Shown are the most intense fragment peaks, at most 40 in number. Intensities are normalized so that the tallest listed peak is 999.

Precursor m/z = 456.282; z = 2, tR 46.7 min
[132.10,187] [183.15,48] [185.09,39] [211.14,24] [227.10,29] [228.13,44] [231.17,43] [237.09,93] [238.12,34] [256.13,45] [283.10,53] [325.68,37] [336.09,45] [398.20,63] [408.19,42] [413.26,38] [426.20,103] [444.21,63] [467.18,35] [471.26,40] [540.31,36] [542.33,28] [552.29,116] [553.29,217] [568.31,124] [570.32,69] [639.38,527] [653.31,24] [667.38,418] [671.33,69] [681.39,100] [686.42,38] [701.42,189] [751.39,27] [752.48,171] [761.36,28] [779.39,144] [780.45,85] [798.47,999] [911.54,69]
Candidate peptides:
1) LPGDKGLVL, probable, 95%
Modifications: none
Elemental formula: C42H74N10O12
Monoisotopic mass: 910.5488 Da
Intensity explained: 40%
Organism: Homo sapiens
Observed mass: 910.549 Da
Order not shown by the fragments: G3-G6
Assignments:
[132.10,187][y1] [183.15,48][a2] [185.09,39][none] [211.14,24][b2] [227.10,29][none] [228.13,44][none] [231.17,43][y2] [237.09,93][none] [238.12,34][none] [256.13,45][none] [283.10,53][none] [325.68,37][none] [336.09,45][none] [398.20,63][internal-PGDK] [408.19,42][none] [413.26,38][none] [426.20,103][none] [444.21,63][none] [467.18,35][none] [471.26,40][none] [540.31,36][a6] [542.33,28][none] [552.29,116][none] [553.29,217][none] [568.31,124][b6] [570.32,69][none] [639.38,527][none] [653.31,24][none] [667.38,418][none] [671.33,69][none] [681.39,100][b7] [686.42,38][none] [701.42,189][y7] [751.39,27][none] [752.48,171][none] [761.36,28][none] [779.39,144][none] [780.45,85][none] [798.47,999][y8] [911.54,69][none]

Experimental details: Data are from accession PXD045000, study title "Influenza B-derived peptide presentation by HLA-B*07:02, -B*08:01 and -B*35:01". Derived from Homo sapiens. The sample: strain: C1R.B*07:02; material: B-lymphoblastoid cells; genotype: transfected with HLA-B*07:02; treatment: uninfected; extract: HLA class I peptides immunopurified with W6/32 antibody; fraction: pool 1. The peptides were measured without protease digestion. Analysis was carried out on Q Exactive.